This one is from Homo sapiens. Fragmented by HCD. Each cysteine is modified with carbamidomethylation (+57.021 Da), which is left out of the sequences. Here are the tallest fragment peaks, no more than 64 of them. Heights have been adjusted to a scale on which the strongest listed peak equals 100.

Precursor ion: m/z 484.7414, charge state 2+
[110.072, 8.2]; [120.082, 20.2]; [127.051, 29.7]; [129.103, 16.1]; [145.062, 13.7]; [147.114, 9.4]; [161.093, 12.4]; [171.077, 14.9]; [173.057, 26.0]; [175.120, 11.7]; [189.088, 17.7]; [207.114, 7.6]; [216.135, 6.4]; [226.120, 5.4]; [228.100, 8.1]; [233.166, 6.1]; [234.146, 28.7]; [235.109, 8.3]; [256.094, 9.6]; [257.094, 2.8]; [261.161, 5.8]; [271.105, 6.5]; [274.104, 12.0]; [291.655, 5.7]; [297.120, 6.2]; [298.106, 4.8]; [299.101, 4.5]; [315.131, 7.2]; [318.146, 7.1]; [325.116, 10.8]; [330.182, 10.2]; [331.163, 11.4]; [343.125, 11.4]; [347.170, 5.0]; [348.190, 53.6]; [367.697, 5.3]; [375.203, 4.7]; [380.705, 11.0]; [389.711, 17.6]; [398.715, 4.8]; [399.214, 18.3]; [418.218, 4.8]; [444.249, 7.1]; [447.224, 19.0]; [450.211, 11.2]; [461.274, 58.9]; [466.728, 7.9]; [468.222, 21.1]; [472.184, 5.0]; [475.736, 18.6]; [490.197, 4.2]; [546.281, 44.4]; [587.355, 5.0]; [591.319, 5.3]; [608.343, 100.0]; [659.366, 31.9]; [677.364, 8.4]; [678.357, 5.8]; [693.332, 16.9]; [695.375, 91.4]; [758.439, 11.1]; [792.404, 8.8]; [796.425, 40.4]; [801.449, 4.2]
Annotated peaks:
- imm F, 120.082
- y1-H2O, 129.103
- a2, 145.062
- y1, 147.114
- int. TS-CO, 161.093
- int. TS-H2O, 171.077
- b2, 173.057
- int. TS, 189.088
- int. SF-CO, 207.114
- y2-H2O, 216.135
- int. FL-CO, 233.166
- y2, 234.146
- int. SF, 235.109
- b3-H2O, 256.094
- int. FL, 261.161
- b3, 274.104
- y3-H2O, 330.182
- y3-NH3, 331.163
- b4-H2O, 343.125
- y3, 348.190
- int. FLN, 375.203
- y7-H2O²⁺, 389.711
- y7²⁺, 398.715
- y4-NH3, 444.249
- y8-H2O²⁺, 447.224
- y4, 461.274
- precursor-H2O²⁺, 475.736
- b5-H2O, 490.197
- y5-NH3, 591.319
- y5, 608.343
- y6-H2O, 677.364
- y6, 695.375
- y7, 796.425
Proposed peptides:
  GDTSFLNSK, 0.99
Modified residues: none | Calculated mass: 967.4611 Da | Error: +7.4 ppm | Share of listed intensity explained: 67% | Precursor neutral mass: 967.468 Da